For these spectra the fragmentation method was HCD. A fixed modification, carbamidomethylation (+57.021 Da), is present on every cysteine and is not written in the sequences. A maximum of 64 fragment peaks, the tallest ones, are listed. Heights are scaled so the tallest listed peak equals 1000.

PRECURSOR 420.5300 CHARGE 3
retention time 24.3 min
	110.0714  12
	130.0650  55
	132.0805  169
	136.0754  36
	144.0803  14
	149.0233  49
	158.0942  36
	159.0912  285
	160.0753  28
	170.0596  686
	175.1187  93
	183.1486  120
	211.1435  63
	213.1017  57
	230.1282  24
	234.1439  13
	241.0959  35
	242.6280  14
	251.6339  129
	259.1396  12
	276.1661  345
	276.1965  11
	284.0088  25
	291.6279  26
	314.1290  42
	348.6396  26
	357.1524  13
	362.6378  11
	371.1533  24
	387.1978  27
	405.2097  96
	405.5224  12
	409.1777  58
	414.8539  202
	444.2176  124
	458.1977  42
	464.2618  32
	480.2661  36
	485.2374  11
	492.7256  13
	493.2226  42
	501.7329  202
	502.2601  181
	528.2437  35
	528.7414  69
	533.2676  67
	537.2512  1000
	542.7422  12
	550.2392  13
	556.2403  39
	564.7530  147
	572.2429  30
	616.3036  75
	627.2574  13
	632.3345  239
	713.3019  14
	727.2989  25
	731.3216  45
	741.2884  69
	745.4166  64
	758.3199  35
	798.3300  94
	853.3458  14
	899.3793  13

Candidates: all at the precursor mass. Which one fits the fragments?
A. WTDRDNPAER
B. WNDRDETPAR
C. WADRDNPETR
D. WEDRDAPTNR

C, which is WADRDNPETR. Matched b and y fragment ions: 2 for A, 2 for B, 10 for C and 2 for D.

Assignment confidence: 0.99
Matched peaks:
- y1-NH3+, 158.0942
- imm(W), 159.0912
- y1+, 175.1187
- a2+, 230.1282
- y4-H2O++, 242.6280
- y4++, 251.6339
- y2-NH3+, 259.1396
- y2+, 276.1661
- b5-NH3++, 314.1290
- b6-NH3++, 371.1533
- y3-H2O+, 387.1978
- y3+, 405.2097
- prec-NH3+++, 414.8539
- y7++, 444.2176
- internal-ADRD, 458.1977
- y4-NH3+, 485.2374
- y8-H2O++, 492.7256
- y8-NH3++, 493.2226
- y8++, 501.7329
- y4+, 502.2601
- y9-H2O++, 528.2437
- y9-NH3++, 528.7414
- y9++, 537.2512
- y5+, 616.3036
- b6-NH3+, 741.2884
- b6+, 758.3199